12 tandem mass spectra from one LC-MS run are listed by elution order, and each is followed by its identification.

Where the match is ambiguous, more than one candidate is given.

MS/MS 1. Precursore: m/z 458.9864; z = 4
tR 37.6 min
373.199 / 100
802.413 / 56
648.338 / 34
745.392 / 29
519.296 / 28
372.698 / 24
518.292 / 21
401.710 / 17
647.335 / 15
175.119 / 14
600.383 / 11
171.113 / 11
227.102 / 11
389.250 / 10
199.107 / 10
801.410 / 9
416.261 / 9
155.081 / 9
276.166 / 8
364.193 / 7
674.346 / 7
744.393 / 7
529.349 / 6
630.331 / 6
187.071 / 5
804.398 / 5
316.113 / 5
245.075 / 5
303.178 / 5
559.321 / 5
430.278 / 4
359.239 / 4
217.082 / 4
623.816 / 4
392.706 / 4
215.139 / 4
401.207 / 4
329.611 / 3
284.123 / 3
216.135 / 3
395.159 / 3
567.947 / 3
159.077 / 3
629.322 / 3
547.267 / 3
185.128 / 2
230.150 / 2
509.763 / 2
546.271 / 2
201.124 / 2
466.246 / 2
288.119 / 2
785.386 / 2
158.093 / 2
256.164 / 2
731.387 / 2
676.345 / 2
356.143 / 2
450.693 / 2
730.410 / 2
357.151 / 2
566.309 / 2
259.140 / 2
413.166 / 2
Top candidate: IEDTKDLSKEDEAALR, probability 90%
Precursor mass error: +0.1 ppm | Bond coverage: 9 of 15 | Source protein: ATP synthase subunit alpha (atpA, Q1LHK8)
Peaks accounted for:
158.09: y1-NH3
175.12: y1
215.14: a2
359.24: y3
430.28: y4
466.25: y8++
509.76: y9++
559.32: y5
566.31: y10++
623.82: y11++
674.35: y6
785.39: y7-H2O
Further peaks fit a co-eluting peptide: LGPEEITR (2+), giving b2 171.11, y2 276.17, y3 389.25, y4 518.29, y5 647.34, y6 744.39, y7 801.41

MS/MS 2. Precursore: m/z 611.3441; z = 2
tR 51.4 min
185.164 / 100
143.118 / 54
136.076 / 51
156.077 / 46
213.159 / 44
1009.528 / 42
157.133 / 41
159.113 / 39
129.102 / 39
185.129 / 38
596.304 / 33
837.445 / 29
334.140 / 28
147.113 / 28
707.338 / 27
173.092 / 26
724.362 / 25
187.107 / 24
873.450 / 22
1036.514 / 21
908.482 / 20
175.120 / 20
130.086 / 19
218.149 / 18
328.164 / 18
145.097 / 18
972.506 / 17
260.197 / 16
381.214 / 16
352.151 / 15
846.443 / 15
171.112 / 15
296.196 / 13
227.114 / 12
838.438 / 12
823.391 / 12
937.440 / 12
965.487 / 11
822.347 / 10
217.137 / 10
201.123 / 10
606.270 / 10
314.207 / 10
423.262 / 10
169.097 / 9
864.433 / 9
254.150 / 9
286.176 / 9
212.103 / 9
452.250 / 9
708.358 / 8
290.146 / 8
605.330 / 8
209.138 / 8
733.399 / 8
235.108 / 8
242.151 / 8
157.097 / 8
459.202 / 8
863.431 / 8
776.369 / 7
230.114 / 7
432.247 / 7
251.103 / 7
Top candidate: LVTALQGSAYAK, probability 99%
Precursor mass error: -2.3 ppm | Bond coverage: 9 of 11 | Source protein: glycerophosphodiester phosphodiesterase (glpQ, Q1LRB5)
Peaks accounted for:
129.10: y1-H2O
130.09: y1-NH3
136.08: immonium Y
147.11: y1
185.16: a2
201.12: y2-NH3
213.16: b2
218.15: y2
286.18: int(TAL)
290.15: y6-NH3++
296.20: b3-H2O
314.21: b3
381.21: y3
452.25: y4
596.30: y6
707.34: y7-NH3
724.36: y7
837.45: y8
908.48: y9
1009.53: y10

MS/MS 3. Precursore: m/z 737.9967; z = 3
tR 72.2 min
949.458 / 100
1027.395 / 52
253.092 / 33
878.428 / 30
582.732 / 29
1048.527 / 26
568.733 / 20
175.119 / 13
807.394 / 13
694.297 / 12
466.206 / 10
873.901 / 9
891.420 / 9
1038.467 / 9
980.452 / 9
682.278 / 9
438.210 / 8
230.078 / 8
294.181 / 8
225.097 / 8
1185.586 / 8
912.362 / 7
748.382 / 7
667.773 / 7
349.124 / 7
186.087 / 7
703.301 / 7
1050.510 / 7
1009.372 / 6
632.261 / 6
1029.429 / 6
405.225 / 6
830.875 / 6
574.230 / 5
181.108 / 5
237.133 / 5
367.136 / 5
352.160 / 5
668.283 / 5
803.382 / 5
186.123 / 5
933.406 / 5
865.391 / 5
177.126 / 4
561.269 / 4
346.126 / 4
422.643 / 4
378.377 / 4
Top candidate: HDNVSETEDHVAALC[+57.0215]EVMR, probability 99%
Precursor mass error: -0.1 ppm | Bond coverage: 13 of 18 | Source protein: Formate dehydrogenase-specific chaperone (torD, Q1LJP0)
Peaks accounted for:
175.12: y1
225.10: a2
230.08: int(DN)
237.13: int(HV)
253.09: b2
346.13: int(TED)
349.12: b3-H2O
352.16: int(DHV)
367.14: b3
405.23: y3
438.21: a4
466.21: b4
582.73: b10++
632.26: b11++
667.77: b12++
682.28: b6
694.30: y5
703.30: b13++
807.39: y6
865.39: y15-NH3++
873.90: y15++
878.43: y7
912.36: b8
949.46: y8
980.45: y17++
1009.37: b9-H2O
1027.40: b9
1029.43: y18-NH3++
1048.53: y9
1185.59: y10

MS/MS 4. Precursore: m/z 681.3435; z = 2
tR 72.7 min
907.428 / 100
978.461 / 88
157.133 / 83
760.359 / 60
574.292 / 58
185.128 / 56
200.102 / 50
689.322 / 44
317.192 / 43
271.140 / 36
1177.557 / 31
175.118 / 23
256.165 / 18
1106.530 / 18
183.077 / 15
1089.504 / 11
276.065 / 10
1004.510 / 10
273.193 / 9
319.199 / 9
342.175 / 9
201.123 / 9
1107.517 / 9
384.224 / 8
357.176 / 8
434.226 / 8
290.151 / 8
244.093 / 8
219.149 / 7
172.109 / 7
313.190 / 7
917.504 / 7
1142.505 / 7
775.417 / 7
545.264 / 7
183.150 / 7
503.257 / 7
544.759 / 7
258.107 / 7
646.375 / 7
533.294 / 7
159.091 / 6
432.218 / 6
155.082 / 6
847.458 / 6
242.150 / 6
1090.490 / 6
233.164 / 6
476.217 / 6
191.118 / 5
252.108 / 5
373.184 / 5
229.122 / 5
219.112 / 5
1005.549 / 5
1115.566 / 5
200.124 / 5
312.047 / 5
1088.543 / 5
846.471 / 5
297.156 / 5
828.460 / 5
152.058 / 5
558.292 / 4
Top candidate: AIAQAFADAADAAR, probability 99%
Precursor mass error: -0.8 ppm | Bond coverage: 11 of 13 | Source protein: Dihydrodipicolinate synthetase (Rmet_5202, Q1LCR5)
Peaks accounted for:
157.13: a2
172.11: int(AQ-CO)
175.12: y1
185.13: b2
191.12: int(AF-CO)
200.10: int(AQ)
219.11: int(AF)
256.17: b3
258.11: int(ADA)
271.14: int(AQA)
290.15: int(AFA)
317.19: y3
384.22: b4
432.22: y4
503.26: y5
544.76: y11-H2O++
545.26: y11-H2O++ M+1
574.29: y6
689.32: y7
760.36: y8
907.43: y9
978.46: y10
1089.50: y11-NH3
1106.53: y11
1177.56: y12

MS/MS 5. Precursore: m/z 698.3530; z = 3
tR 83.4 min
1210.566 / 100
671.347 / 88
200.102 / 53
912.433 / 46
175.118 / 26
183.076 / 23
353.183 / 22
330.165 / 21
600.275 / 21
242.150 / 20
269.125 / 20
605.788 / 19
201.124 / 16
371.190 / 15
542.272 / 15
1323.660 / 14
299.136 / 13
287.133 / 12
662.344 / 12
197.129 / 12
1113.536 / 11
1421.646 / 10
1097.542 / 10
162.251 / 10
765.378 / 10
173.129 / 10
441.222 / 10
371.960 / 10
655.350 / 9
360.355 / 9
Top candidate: AQSLELQLPSNPC[+57.0215]ITHRE, probability 90%
Precursor mass error: +0.0 ppm | Bond coverage: 8 of 17 | Source protein: Pyridoxine/pyridoxal/pyridoxamine kinase (pdxK, Q1LFU5)
Peaks accounted for:
173.13: int(SL-CO)
183.08: b2-NH3
200.10: b2
201.12: int(SL)
242.15: int(LQ)
269.13: b3-H2O
287.13: b3
299.14: int(PSN)
330.17: int(SLE)
353.18: int(ELQ-H2O)
371.19: int(ELQ)
441.22: y3
542.27: y4
605.79: y10++
655.35: y5
912.43: y7
1210.57: y10
1323.66: y11
1421.65: b13-NH3

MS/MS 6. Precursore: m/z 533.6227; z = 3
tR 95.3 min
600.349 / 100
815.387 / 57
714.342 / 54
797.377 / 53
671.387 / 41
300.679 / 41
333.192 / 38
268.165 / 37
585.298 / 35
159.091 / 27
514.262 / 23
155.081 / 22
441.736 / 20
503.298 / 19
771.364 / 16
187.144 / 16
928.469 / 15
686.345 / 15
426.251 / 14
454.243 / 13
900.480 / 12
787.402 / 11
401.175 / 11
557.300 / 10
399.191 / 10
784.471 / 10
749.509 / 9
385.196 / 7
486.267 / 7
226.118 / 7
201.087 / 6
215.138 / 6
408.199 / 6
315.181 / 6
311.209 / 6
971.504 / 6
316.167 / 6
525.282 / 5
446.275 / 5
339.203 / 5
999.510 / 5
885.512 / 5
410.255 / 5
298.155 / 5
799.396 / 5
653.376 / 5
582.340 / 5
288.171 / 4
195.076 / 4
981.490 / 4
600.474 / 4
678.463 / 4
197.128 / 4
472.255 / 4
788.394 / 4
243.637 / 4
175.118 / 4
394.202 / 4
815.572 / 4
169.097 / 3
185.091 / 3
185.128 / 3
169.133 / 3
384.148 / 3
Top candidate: DREIAETLAPGLWK, probability 99%
Precursor mass error: -0.1 ppm | Bond coverage: 10 of 13 | Source protein: Glutathione synthetase (gshB, Q1LRU7)
Peaks accounted for:
155.08: int(PG)
159.09: immonium W
169.10: int(AP)
185.13: int(IA)
187.14: int(TL-CO)
197.13: int(TL-H2O)
201.09: int(AE)
215.14: int(TL)
226.12: int(APG)
243.64: y4-NH3++
268.17: int(PGL)
300.68: y5++
315.18: y2-H2O
316.17: y2-NH3
333.19: y2
339.20: int(LAPG)
384.15: b3-NH3
399.19: b7-H2O++
401.18: b3
408.20: b7++
446.28: y3
454.24: int(PGLW)
486.27: y4-NH3
503.30: y4
514.26: b4
557.30: a5
585.30: b5
600.35: y5
671.39: y6
686.35: a6
714.34: b6
784.47: y7
797.38: b7-H2O
815.39: b7
885.51: y8
900.48: a8
928.47: b8
981.49: b9-H2O
999.51: b9

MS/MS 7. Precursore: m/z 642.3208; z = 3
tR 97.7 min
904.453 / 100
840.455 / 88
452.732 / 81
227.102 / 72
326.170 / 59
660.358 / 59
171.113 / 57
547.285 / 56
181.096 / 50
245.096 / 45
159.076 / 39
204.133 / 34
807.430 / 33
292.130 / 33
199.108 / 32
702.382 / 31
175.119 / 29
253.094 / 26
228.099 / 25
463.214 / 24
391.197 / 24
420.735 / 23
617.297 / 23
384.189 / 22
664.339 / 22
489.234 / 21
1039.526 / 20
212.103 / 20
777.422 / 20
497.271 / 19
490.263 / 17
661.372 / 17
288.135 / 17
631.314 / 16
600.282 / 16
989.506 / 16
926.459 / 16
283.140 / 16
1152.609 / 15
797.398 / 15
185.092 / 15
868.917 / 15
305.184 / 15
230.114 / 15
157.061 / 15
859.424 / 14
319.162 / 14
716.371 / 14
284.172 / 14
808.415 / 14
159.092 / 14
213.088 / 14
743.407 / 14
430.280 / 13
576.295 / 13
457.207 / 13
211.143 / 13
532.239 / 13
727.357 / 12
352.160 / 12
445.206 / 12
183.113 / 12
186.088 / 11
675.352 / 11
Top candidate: ASFPEVYQVPM[+15.9949]LGGQSAK, probability 90%
Precursor mass error: +0.3 ppm | Bond coverage: 8 of 17 | Source protein: Cytochrome c, class IC 1 (Rmet_0987, Q1LPQ3)
Peaks accounted for:
159.08: b2
288.14: b3-H2O
305.18: y3
326.17: int(PEV)
391.20: int(VYQ)
420.74: y9-CH4SO++
452.73: y9++
489.23: int(PEVY)
490.26: y5
532.24: b5
547.29: y6
600.28: int(PM[+15.9949]LGGQ)
617.30: int(PEVYQ)
631.31: b6
660.36: y7
743.41: y8-CH4SO
840.46: y9-CH4SO
904.45: y9

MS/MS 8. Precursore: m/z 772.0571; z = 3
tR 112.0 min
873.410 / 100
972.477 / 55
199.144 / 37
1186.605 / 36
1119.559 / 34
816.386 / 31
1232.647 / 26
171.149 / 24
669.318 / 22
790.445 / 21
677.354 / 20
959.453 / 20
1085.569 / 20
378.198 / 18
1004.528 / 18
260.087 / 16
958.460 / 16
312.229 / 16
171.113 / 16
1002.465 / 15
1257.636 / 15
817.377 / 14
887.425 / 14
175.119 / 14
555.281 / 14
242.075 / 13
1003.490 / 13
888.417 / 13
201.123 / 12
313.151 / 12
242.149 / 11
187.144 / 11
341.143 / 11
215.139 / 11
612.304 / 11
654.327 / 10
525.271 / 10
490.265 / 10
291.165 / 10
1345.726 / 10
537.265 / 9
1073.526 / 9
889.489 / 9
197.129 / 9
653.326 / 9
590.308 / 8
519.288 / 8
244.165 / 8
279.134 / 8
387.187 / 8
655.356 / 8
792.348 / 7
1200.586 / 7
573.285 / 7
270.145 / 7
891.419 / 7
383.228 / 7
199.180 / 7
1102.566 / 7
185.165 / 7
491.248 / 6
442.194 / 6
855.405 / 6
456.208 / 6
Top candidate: GIADSLSDKDIAAVAAYYSQQK, probability 90%
Precursor mass error: +0.3 ppm | Bond coverage: 10 of 21 | Source protein: Cytochrome c, class IC 1 (Rmet_0987, Q1LPQ3)
Peaks accounted for:
171.11: b2
242.15: b3
490.27: y4
653.33: y5
816.39: y6
887.43: y7
958.46: y8
1002.47: b10
1186.61: b12
1257.64: b13
Further peaks fit a co-eluting peptide: GDSVTLVGFGSFSSGK (2+), giving b3 260.09, y3 291.17, y4 378.20, b6 573.29, y7 669.32, y9 873.41, y10 972.48, y11 1085.57

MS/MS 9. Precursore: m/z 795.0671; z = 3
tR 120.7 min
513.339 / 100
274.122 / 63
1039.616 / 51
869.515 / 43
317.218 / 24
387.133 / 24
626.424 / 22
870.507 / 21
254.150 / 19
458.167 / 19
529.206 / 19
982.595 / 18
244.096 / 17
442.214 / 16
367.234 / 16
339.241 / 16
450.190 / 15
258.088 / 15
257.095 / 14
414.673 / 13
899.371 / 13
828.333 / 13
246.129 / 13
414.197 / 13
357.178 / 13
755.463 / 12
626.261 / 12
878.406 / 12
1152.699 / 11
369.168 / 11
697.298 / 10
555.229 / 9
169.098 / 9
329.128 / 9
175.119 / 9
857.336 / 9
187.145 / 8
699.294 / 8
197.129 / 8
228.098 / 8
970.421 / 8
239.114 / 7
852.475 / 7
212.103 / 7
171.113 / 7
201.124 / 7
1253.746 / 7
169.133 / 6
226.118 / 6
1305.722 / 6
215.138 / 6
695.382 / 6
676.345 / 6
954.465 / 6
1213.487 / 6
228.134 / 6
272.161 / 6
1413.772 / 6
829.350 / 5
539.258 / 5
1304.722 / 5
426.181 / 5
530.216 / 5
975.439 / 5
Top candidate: IC[+57.0215]PAPC[+57.0215]EAAC[+57.0215]TLGINELPVGIK, probability 99%
Precursor mass error: +2.1 ppm | Bond coverage: 16 of 21 | Source protein: Glutamate synthase, 4Fe-4S protein, small subunit (gltD, Q1LI92)
Peaks accounted for:
169.10: int(PA)
169.13: int(PV-CO)
171.11: int(LG)
187.15: int(TL-CO)
197.13: int(PV)
215.14: int(TL)
228.13: int(IN)
246.13: a2
254.15: int(PVG)
272.16: int(TLG)
274.12: b2
317.22: y3
329.13: int(C[+57.0215]PA)
357.18: int(INE)
367.23: int(LPVG)
387.13: int(PC[+57.0215]E)
414.20: int(GINE)
426.18: int(C[+57.0215]PAP)
442.21: b4
458.17: int(APC[+57.0215]E)
513.34: y5
529.21: int(PC[+57.0215]EAA)
539.26: b5
626.26: int(PAPC[+57.0215]EA)
626.42: y6
699.29: b6
755.46: y7
828.33: b7
852.48: y8-NH3
869.52: y8
899.37: b8
970.42: b9
982.60: y9
1039.62: y10
1152.70: y11
1213.49: b11-H2O
1253.75: y12
1413.77: y13

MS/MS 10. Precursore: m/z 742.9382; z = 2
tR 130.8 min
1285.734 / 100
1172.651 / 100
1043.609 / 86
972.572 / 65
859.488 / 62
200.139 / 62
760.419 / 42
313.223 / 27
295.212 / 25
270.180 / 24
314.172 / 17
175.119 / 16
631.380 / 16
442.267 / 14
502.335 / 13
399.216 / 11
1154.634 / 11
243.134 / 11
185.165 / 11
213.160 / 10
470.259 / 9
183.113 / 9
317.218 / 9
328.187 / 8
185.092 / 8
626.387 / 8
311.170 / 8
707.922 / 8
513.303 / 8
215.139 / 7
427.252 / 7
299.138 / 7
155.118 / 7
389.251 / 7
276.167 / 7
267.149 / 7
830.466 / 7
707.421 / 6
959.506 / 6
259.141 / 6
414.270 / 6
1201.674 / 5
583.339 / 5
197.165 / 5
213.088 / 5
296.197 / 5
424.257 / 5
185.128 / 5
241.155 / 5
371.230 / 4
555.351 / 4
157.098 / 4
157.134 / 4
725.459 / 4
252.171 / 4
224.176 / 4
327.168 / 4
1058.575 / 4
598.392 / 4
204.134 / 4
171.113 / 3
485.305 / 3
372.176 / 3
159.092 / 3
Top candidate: AKLEALVEELITR, probability 99%
Precursor mass error: +0.6 ppm | Bond coverage: 12 of 12 | Source protein: Chaperone protein DnaK (dnaK, O33522)
Peaks accounted for:
157.13: int(AL-CO)
175.12: y1
183.11: b2-NH3
185.13: int(AL)
200.14: b2
215.14: int(IT)
243.13: int(LE)
259.14: y2-NH3
276.17: y2
295.21: b3-H2O
296.20: b3-NH3
313.22: b3
314.17: int(LEA)
371.23: int(KLE)
372.18: int(EEL)
389.25: y3
414.27: a4
424.26: b4-H2O
442.27: b4
485.31: y4-NH3
502.34: y4
513.30: b5
598.39: a6
626.39: b6
631.38: y5
707.42: y12++
707.92: y12++ M+1
725.46: b7
760.42: y6
859.49: y7
972.57: y8
1043.61: y9
1154.63: y10-H2O
1172.65: y10
1285.73: y11
Further peaks fit a co-eluting peptide: VLDVVEALEAEGIK (2+), giving b2 213.16, y3 317.22, b3 328.19, b4 427.25, y8 830.47, y9 959.51, y10 1058.58

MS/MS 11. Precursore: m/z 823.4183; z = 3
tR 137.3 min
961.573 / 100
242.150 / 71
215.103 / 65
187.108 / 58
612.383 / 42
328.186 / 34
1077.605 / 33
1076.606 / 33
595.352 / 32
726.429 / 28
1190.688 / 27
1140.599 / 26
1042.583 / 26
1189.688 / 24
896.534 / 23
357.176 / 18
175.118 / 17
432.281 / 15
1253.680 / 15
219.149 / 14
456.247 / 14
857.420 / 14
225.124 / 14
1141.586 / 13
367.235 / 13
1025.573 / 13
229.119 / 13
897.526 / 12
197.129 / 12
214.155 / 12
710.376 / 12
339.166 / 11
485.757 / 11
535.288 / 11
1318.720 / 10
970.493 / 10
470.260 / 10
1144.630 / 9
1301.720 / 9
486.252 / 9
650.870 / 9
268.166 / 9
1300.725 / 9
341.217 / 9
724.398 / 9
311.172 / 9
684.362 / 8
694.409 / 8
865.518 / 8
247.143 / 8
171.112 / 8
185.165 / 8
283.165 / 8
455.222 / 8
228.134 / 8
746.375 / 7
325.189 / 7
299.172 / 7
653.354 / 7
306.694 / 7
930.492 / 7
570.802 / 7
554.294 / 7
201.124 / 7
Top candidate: GAIGYVDYNYVLDEGLNPVQLR, probability 90%
Precursor mass error: -2.1 ppm | Bond coverage: 9 of 21 | Source protein: Phosphate-binding protein PstS (pstS, Q1LBF4)
Peaks accounted for:
175.12: y1
214.16: a3
242.15: b3
299.17: b4
306.69: y5++
311.17: int(NPV)
325.19: int(LNP)
341.22: int(VQL)
570.80: y10++
595.35: y5-NH3
612.38: y5
726.43: y6
896.53: y8
1025.57: y9
1140.60: y10
1253.68: y11
Further peaks fit a co-eluting peptide: DVIQLDPGLVYTALK (2+), giving b2 215.10, b3 328.19, y4 432.28, b4 456.25, y6 694.41, y9 961.57, y11 1189.69

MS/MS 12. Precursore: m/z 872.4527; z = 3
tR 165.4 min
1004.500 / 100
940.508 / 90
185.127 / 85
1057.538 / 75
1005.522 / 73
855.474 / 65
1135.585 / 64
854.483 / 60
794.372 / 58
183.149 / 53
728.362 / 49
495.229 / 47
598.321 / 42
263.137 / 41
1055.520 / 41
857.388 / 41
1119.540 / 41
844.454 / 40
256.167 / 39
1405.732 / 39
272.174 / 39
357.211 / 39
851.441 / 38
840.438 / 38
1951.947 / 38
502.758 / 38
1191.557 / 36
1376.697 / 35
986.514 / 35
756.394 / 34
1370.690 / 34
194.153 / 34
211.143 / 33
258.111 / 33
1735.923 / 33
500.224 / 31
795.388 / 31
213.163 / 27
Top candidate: AIATMAAGLEQIAALADPIGEISNM[+15.9949]K, probability 90%
Precursor mass error: +0.6 ppm | Bond coverage: 8 of 25 | Source protein: Gamma-glutamyl phosphate reductase (proA, Q1LJ33)
Peaks accounted for:
185.13: b2
256.17: b3
357.21: b4
495.23: y4
502.76: y9++
794.37: y7
940.51: y9-CH4SO
986.51: y9-H2O
1004.50: y9
1057.54: b11
1119.54: y10

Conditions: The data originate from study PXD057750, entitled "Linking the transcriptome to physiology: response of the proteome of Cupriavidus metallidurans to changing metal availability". Sample origin: Cupriavidus metallidurans CH34. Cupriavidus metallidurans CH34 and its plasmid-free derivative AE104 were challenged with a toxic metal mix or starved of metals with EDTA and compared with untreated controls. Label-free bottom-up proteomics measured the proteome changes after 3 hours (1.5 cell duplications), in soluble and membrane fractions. Sample conditions: medium: Tris-buffered mineral salt medium with sodium gluconate. Cleaved with trypsin. Precursors were fragmented using HCD; instrument: Orbitrap Exploris 480.